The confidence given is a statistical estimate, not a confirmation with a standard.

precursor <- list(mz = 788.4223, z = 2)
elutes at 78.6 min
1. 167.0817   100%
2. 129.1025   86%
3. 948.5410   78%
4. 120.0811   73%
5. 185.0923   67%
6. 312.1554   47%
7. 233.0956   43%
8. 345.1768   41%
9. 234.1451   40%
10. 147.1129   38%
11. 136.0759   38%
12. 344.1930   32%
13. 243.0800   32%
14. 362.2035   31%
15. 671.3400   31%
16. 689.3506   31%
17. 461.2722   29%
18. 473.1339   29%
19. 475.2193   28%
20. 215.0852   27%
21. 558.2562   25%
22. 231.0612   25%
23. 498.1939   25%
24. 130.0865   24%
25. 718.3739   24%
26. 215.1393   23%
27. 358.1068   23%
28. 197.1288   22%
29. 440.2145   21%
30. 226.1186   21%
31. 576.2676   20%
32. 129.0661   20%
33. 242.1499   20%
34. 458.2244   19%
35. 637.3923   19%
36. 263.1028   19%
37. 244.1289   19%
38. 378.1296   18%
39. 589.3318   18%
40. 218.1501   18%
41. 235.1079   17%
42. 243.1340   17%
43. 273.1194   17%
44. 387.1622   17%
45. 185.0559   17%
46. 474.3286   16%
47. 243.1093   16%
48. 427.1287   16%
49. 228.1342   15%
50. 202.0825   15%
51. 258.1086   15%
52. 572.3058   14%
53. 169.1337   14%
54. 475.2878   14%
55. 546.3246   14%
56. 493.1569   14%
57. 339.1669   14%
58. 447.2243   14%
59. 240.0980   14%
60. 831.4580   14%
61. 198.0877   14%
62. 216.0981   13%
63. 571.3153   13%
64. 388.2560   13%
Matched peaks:
147.1129: y1
474.3286: y4
637.3923: y5
948.5410: y8
129.0661: b2
243.1093: b3
387.1622: b5
129.1025: y1-H2O
130.0865: y1-NH3
498.1939: b6-NH3
136.0759: Imm-Y
What it could be:
1) AGNSGQIPVDYTLIK | 99%
Mods: none; Molecular formula: C70H114N18O23; Calculated monoisotopic mass: 1574.8304 Da; Precursor error: -0.2 ppm; Order not shown by the fragments: A1-G2, S4-G5, Q6-I7, P8-D10, T12-I14

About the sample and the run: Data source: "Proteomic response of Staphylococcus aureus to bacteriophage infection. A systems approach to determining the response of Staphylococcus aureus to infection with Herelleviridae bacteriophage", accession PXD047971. Species: Staphylococcus aureus. Proteins were digested with trypsin. Acquisition instrument: Q Exactive HF.